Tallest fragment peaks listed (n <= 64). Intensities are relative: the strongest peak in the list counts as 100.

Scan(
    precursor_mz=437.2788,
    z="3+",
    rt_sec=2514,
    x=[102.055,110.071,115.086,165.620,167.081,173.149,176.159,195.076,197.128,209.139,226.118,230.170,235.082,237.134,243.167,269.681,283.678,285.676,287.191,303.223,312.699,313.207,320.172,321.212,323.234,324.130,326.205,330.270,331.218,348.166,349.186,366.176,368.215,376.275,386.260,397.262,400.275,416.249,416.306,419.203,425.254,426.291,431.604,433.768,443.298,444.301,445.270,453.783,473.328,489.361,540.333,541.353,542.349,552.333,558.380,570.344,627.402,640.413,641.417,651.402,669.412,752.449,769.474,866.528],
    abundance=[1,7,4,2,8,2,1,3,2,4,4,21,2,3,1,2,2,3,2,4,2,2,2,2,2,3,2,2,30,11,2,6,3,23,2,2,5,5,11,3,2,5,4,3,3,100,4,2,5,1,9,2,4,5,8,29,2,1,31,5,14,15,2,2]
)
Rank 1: [+229.1629]-TLPQVS[-18.0106]PK[+229.1629]
Assignment confidence: fairly high, 90%
Competing matches: none
Modified residues: a TMT 6/10/11-plex tag on the N-terminus, dehydration on S6 and a TMT 6/10/11-plex tag on K8; Elemental formula: C55[13C]8H106N12[15N]2O15; Monoisotopic mass: 1308.8171 Da; Bonds covered: 7 of 7; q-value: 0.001; Neutral mass: 1308.815 Da
Ion assignments: 167.081 [internal S[-18.0106]P], 226.118 [internal PQ], 230.170 [cleaved tag], 303.223 [a1], 312.699 [y4-17^2], 321.212 [y4^2], 331.218 [b1], 376.275 [y1], 416.306 [a2], 425.254 [y6-17^2], 426.291 [b2-18], 431.604 [parent-17^3], 433.768 [y6^2], 444.301 [b2], 473.328 [y2], 541.353 [b3], 542.349 [y3], 641.417 [y4], 651.402 [b4-18], 669.412 [b4], 752.449 [y5-17], 769.474 [y5], 866.528 [y6]

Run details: Species of origin: Mus musculus. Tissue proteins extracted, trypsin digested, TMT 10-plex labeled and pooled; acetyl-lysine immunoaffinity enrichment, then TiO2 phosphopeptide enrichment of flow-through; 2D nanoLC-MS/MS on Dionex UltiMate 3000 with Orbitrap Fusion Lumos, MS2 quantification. Sample details: strain: C57BL/6J; material: quadriceps muscle; extract: TiO2 phosphopeptide enrichment (acetyl-lysine flow-through); sex: female; mixed groups: young, aged, aged + Corylin, pooled reference. The proteins had been digested by trypsin. Instrument for these spectra: Orbitrap Fusion Lumos.